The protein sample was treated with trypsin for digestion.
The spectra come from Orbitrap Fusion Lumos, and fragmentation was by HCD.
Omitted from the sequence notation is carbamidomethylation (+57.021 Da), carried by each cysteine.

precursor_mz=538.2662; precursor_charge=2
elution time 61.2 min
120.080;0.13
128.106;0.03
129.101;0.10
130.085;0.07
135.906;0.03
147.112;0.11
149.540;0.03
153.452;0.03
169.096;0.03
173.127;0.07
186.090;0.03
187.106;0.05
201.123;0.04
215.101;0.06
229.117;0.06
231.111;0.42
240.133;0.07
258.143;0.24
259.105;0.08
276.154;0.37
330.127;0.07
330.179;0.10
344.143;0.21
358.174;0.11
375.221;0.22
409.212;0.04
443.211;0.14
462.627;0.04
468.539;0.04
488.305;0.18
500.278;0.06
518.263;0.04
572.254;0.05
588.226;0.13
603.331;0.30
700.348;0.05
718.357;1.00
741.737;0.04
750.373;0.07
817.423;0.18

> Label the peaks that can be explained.
| m/z | ion |
|---|---|
| 147.112 | y_1 +K |
| 276.154 | y_2 +E |
| 375.221 | y_3 +V |
| 488.305 | y_4 +L |
| 603.331 | y_5 +D |
| 718.357 | y_6 +D |
| 817.423 | y_7 +V |
| 409.212 | y_7(2+) |
| 259.105 | b_2 +[-17.0265]-QF |
| 358.174 | b_3 +V |
| 588.226 | b_5 +DD |
| 129.101 | y_1-18 |
| 130.085 | y_1-17 |
| 258.143 | y_2-18 |
| 700.348 | y_6-18 |
| 231.111 | a_2 |
| 330.179 | a_3 |
| 187.106 | int VD-28 |
| 201.123 | int DL-28 |
| 215.101 | int VD |
| 229.117 | int DL |
| 330.127 | int VDD |
| 344.143 | int DDL |
| 443.211 | int VDDL |
| 120.080 | immonium F |

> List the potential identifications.
[-17.0265]-QFVDDLVEK (99%)

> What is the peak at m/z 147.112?
The m/z 147.112 peak is y_1, meaning the last residue (K), charge 1+.

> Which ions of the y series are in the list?
y1, y2, y3, y4, y5, y6 and y7.

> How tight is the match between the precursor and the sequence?
By calculation the m/z is 538.2689, which means an error of -5.1 ppm.

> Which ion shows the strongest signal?
m/z 718.357 represents y_6, namely the last 6 residues (DDLVEK), charge 1+.